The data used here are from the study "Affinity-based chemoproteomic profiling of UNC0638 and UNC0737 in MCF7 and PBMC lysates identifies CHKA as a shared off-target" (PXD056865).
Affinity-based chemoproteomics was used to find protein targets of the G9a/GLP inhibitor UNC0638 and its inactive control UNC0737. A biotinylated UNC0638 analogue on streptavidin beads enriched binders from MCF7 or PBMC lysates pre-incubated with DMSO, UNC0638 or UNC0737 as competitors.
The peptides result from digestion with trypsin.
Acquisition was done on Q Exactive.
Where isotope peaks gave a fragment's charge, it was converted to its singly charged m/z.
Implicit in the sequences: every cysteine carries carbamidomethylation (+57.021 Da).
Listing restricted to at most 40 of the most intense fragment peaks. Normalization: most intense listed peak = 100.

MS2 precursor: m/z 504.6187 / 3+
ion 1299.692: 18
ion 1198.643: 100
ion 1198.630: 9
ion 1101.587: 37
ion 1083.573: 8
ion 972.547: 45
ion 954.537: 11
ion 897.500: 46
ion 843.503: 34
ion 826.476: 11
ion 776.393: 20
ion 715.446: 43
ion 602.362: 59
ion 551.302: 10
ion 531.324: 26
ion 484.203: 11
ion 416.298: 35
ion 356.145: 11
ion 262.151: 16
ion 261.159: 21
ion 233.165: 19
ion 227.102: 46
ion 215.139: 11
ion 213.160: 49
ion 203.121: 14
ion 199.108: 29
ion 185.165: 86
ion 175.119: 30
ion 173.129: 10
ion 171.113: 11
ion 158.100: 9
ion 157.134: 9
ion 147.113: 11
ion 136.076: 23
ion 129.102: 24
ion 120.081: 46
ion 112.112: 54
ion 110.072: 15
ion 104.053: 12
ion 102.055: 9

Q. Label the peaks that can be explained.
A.
  1198.643 y(10)
  185.165 a(2)
  602.362 y(5)
  213.160 b(2)
  227.102 internal-PE
  972.547 y(8)
  715.446 y(6)
  1101.587 y(9)
  416.298 y(3)
  843.503 y(7)
  175.119 y(1)
  199.108 internal-TP
  531.324 y(4)
  1299.692 y(11)
  171.113 internal-TP-28
  954.537 y(8)-18
  215.139 internal-LT
  356.145 internal-PEE
  826.476 y(7)-17
  484.203 internal-PEEQ
  551.302 y(9)^2+
  102.055 imm(E)
  1083.573 y(9)-18

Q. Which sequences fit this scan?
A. {"VLTPEEQLADKLR": "99%"}

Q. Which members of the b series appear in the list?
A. b2.

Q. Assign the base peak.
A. m/z 1198.643: y(10), the last 10 residues (PEEQLADKLR), charge 1+.

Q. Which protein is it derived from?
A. Eukaryotic translation initiation factor 3 subunit J (EIF3J, O75822), residues 107 to 119.

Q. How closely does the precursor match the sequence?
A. Compared with the calculated m/z (504.6191), the error amounts to -0.8 ppm.